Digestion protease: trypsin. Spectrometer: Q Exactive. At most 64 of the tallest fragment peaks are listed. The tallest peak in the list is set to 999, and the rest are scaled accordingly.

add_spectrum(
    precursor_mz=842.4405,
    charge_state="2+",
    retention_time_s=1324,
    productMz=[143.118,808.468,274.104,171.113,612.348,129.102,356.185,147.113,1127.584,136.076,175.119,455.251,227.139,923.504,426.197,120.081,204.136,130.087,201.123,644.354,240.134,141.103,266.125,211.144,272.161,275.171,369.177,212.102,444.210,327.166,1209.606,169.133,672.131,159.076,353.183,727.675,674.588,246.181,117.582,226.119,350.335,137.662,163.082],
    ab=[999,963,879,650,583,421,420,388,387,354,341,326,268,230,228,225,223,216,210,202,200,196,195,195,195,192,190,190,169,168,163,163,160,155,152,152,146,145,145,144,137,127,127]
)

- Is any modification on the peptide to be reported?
  No modifications to list.

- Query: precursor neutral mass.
  With 1.00728 as the proton mass, (m/z − 1.00728) × 2 = 1682.866 Da.

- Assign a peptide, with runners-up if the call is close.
  AVTGDLGFDPVHQTVK
Conf.: near certain
Runners-up: nothing close

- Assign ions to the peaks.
  F immonium (120.081); y1-H2O (129.102); y1-NH3 (130.087); a2 (143.118); y1 (147.113); int. TG (159.076); b2 (171.113); int. VT (201.123); y2 (246.181); int. HQ (266.125); b3 (272.161); int. TGD (274.104); b5-H2O (426.197); b5 (444.210); y5 (612.348); y7 (808.468); y8 (923.504); y10 (1127.584); b12 (1209.606)

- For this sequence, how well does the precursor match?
  The calculated value is m/z 842.4387, and the resulting error is +2.2 ppm.

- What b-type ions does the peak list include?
  b2, b3, b5 and b12.